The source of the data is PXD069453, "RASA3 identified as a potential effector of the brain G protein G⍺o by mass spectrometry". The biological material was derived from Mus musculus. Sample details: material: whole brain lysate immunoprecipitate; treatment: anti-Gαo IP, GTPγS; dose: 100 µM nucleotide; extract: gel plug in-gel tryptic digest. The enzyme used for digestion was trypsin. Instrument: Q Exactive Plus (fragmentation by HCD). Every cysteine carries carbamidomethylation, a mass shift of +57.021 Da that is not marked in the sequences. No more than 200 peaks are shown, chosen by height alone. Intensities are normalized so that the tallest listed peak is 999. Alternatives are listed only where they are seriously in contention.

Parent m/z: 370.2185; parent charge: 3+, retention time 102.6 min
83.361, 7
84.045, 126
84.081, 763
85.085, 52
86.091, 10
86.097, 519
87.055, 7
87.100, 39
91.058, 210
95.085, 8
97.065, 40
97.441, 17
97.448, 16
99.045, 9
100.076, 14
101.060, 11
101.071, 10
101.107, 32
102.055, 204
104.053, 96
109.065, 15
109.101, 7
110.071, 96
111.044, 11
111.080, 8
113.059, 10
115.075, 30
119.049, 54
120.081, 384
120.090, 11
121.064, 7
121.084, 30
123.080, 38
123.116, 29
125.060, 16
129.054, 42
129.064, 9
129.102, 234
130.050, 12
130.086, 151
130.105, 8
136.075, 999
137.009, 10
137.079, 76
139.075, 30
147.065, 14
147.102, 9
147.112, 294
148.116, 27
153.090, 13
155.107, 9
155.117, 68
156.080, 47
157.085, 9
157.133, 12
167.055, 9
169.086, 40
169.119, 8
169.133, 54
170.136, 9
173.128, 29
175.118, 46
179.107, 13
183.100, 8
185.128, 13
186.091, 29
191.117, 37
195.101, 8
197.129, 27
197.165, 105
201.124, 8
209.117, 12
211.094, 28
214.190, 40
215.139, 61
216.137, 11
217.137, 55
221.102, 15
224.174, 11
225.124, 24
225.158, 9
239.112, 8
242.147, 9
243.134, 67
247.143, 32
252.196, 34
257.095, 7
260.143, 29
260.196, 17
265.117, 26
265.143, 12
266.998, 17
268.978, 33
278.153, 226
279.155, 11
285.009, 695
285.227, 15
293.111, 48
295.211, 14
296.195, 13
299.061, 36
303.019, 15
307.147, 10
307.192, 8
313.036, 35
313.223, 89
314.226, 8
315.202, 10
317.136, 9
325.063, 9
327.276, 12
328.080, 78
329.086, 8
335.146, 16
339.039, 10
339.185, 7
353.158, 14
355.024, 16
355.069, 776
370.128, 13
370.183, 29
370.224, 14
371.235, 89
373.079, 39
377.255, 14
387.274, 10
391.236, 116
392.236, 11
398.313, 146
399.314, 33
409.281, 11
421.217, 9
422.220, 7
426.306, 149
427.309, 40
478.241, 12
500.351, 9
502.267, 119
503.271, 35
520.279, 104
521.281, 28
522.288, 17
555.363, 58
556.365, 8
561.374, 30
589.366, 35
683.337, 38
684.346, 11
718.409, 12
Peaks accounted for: y1 +K = 147.112, y2 +M = 278.153, y3 +L = 391.236, y4 +E = 520.279, y5 +Y = 683.337, b3 +KIA = 313.223, b4 +L = 426.306, b5 +Y = 589.366, b6 +E = 718.409, y1-H2O = 129.102, y1-NH3 = 130.086, y2-H2O = 260.143, y4-H2O = 502.267, b2-H2O = 224.174, b2-NH3 = 225.158, b3-H2O = 295.211, b3-NH3 = 296.195, b4-NH3 = 409.281, a1 = 101.107, a2 = 214.190, a3 = 285.227, a4 = 398.313, a5 = 561.374, Imm-E-H2O = 84.045, Imm-K-NH3 = 84.081, Imm-L/I = 86.097, Imm-E = 102.055, Imm-M = 104.053, Imm-Y = 136.075, Imm-K-NH3 iso1 = 85.085, Imm-L/I iso1 = 87.100, y1-H2O iso1 = 130.105, Imm-Y iso1 = 137.079, y1 iso1 = 148.116, y2 iso1 = 279.155, b3 iso1 = 314.226, y3 iso1 = 392.236, a4 iso1 = 399.314, b4 iso1 = 427.309, y4-H2O iso1 = 503.271, y4 iso1 = 521.281, y4 iso2 = 522.288, y5 iso1 = 684.346
Proposed sequence: KIALYELMK
Conf.: very high, 99%
Runners-up: none
Formula: C52H89N11O13S
Monoisotopic mass: 1107.6362 Da
Precursor mass error: -2.3 ppm
Bonds covered: 6 of 8
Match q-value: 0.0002
Protein: CLIP-associating protein 2 (Clasp2, Q8BRT1)
Position in protein: 1070-1078